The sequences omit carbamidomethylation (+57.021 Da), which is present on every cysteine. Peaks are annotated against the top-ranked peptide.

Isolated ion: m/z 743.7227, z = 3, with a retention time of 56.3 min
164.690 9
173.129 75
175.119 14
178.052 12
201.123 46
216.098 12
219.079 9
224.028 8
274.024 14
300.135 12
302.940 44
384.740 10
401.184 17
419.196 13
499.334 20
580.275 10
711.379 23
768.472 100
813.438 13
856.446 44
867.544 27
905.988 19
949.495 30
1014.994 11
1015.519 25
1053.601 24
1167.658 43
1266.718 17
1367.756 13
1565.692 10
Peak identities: 175.119 = y1+ +R, 499.334 = y4+ +PVK, 768.472 = y7+ +PAT, 384.740 = y7++, 867.544 = y8+ +V, 1053.601 = y10+ +GE, 1167.658 = y11+ +N, 1266.718 = y12+ +V, 1367.756 = y13+ +T, 856.446 = y17++, 905.988 = y18++ +V, 949.495 = y19++ +S, 201.123 = b2+ +SL, 419.196 = b4+ +MS, 401.184 = b4-H2O+, 173.129 = a2+, 216.098 = int(SGA), 219.079 = int(MS)
Potential peptides:
1. SLMSVSGAETVNGEVPATPVKR (99%)
PTMs: none; Formula: C94H161N27O33S; Theoretical neutral mass: 2228.1471 Da; Error: -0.4 ppm; Share of listed intensity explained: 74%; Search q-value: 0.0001; Observed mass: 2228.146 Da; Residues whose order the peaks leave open: S1-L2, S6-E9, G13-E14, P16-T18, P19-K21

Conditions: The sample was obtained from Homo sapiens. Affinity purification–mass spectrometry to identify interaction partners of the histone acetyltransferase KAT6A. FLAG-HA-tagged wild-type KAT6A, a winged helix WH1 KQ-AA DNA-binding mutant and a FLAG-HA-GFP control were stably expressed in HEK293 cells and immunoprecipitated, in biological triplicates. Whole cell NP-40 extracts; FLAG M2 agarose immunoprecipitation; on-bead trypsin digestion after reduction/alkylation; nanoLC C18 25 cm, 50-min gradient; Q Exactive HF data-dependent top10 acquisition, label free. Experimental condition: strain: HEK293; material: cells; extract: FLAG immunoprecipitation. Protease used: trypsin. The measurements used Q Exactive HF as the mass spectrometer and HCD for fragmentation.